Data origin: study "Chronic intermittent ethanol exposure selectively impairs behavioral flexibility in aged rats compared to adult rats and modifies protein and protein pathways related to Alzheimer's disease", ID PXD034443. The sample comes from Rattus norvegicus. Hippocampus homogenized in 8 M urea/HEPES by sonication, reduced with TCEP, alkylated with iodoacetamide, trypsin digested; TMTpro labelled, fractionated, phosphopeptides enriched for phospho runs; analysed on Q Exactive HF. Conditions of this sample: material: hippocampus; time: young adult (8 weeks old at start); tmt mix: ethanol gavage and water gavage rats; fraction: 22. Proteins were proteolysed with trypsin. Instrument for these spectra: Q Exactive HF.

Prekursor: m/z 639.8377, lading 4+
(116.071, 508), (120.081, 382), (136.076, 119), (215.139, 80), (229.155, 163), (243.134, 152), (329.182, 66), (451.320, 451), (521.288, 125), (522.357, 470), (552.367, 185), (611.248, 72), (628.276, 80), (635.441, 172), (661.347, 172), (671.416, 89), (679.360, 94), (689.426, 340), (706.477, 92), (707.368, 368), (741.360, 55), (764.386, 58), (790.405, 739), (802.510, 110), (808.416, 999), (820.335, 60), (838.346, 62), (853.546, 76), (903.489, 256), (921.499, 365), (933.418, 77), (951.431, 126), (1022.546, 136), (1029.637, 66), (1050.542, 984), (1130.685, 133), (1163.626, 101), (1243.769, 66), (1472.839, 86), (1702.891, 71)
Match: DGPLNMILDDGGDLTNLIHTK[TMTpro], very strong
PTMs: a TMTpro tag on K21; Formula: C104[13C]7H183N27[15N]2O37S; Cleavages seen: 11 of 20; Taxon: Rattus norvegicus; Neutral mass: 2555.322 Da
Marked peaks:
m/z 329.18: LTN internal
m/z 451.32: y(1)+
m/z 552.37: y(2)+
m/z 611.25: b(6)-NH3+
m/z 628.28: b(6)+
m/z 671.42: y(3)-H2O+
m/z 689.43: y(3)+
m/z 741.36: b(7)+
m/z 802.51: y(4)+
m/z 1029.64: y(6)+
m/z 1130.69: y(7)+
m/z 1243.77: y(8)+
m/z 1472.84: y(11)+
m/z 1702.89: y(13)+